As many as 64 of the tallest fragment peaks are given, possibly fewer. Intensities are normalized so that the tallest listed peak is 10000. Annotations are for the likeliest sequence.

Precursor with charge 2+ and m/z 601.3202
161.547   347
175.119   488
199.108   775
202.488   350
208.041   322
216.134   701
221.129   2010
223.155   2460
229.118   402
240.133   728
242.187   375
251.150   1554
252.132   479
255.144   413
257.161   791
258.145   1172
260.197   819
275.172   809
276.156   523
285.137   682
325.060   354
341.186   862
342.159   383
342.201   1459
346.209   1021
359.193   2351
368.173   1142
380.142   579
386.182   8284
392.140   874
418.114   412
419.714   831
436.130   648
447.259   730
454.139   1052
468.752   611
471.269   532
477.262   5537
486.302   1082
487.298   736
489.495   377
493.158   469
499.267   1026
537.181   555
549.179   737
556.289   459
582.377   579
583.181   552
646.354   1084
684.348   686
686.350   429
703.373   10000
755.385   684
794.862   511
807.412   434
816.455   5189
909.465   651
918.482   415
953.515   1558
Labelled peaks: [(703.373, "y8"), (386.182, "b3"), (477.262, "y10^2+"), (816.455, "y9"), (223.155, "internal-HI-28"), (221.129, "a2"), (953.515, "y10"), (251.150, "internal-HI"), (258.145, "y2-17"), (368.173, "b3-18"), (646.354, "y7"), (499.267, "b4"), (346.209, "y3"), (419.714, "b9-18^2+"), (275.172, "y2"), (257.161, "y2-18"), (447.259, "y4"), (684.348, "b7"), (755.385, "b8"), (285.137, "internal-FH"), (909.465, "b10-18"), (468.752, "y10-17^2+"), (471.269, "a4"), (556.289, "b5"), (686.350, "y8-17")]
Leading candidate: TFHIGGAATAQK
Probability correct: 0.99
Close rivals: none
PTMs: none
Chemical formula: C53H84N16O16
Explained intensity: 69%
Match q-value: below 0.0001
Order not fixed by the main ion series: T1-F2, G6-A7, Q11-K12

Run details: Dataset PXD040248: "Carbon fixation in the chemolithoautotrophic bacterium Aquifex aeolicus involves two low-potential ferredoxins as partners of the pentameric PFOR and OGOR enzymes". The sample was sourced from Aquifex aeolicus. Conditions of this sample: strain: VF5; material: cells; medium: SME mineral medium with thiosulfate under H2/CO2; time: late exponential phase; extract: total protein extract (5% SDS), S-Trap digestion. The proteins underwent trypsin digestion. Setup: Q Exactive, HCD.